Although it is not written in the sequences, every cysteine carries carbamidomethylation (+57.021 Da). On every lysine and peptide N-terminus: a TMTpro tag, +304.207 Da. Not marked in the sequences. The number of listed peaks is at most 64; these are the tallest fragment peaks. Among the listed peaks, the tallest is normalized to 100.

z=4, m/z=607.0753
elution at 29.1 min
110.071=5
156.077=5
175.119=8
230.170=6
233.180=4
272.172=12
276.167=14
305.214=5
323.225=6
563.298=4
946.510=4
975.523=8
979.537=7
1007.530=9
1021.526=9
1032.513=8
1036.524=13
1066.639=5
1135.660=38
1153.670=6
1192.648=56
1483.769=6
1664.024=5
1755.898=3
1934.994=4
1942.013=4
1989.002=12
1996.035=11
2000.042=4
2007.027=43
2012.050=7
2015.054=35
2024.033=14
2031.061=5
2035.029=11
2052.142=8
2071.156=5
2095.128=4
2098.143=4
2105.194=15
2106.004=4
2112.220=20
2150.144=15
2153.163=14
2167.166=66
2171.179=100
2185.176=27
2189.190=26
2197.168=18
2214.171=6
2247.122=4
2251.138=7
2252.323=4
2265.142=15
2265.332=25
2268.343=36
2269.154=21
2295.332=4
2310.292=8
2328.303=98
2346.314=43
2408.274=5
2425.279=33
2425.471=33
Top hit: EEAKS[Phospho]PEKEETR - almost certain
Mods: phosphorylation on S5
Elemental formula: C82[13C]21H173N20[15N]6O37P
Calculated monoisotopic mass: 2424.2719 Da
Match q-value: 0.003
Species: Rattus norvegicus
Observed mass: 2424.272 Da
Order not shown by the fragments: E1-E2, A3-K4, P6-E10
Explained peaks:
m/z 175.119: y1
m/z 276.167: y2
m/z 305.214: intact tag
m/z 563.298: b2
m/z 1066.639: b4
m/z 1135.660: b5-H3PO4
m/z 1192.648: y7
m/z 2052.142: b10-H3PO4
m/z 2425.279: p

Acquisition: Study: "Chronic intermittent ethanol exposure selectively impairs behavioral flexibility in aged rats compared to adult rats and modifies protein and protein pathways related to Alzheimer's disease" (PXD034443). Sample source (organism): Rattus norvegicus. Conditions of this sample: material: hippocampus; time: aged (70 weeks old at start); tmt mix: ethanol gavage and water gavage rats; fraction: 12. Digestion: trypsin. Measurements were performed with Q Exactive HF as the instrument.